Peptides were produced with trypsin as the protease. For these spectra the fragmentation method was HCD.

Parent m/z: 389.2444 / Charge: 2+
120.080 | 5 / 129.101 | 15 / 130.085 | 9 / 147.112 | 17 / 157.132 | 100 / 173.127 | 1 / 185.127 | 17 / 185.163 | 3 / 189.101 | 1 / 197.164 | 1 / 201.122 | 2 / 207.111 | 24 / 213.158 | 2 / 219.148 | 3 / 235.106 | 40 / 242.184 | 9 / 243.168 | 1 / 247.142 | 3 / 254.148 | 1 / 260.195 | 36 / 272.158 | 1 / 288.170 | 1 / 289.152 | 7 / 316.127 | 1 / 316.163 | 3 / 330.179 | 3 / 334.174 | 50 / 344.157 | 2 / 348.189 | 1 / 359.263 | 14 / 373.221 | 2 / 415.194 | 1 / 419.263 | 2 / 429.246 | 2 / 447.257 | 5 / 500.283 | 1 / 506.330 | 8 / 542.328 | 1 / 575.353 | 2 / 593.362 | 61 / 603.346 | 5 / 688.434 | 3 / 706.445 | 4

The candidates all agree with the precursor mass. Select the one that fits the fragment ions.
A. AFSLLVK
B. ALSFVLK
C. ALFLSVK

B

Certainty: secure
Fragment ions:
  120.080 imm F
  129.101 y1-H2O
  130.085 y1-NH3
  147.112 y1
  157.132 a2
  173.127 internal LS-CO
  185.127 b2
  185.163 internal VL-CO
  201.122 internal LS
  207.111 internal SF-CO
  213.158 internal VL
  219.148 internal FV-CO
  235.106 internal SF
  242.184 y2-H2O
  243.168 y2-NH3
  247.142 internal FV
  254.148 b3-H2O
  260.195 y2
  272.158 b3
  316.163 internal SFV-H2O
  330.179 internal LSF-H2O
  334.174 internal SFV
  348.189 internal LSF
  359.263 y3
  447.257 internal LSFV
  500.283 b5-H2O
  506.330 y4
  575.353 y5-H2O
  593.362 y5
  688.434 y6-H2O
  706.445 y6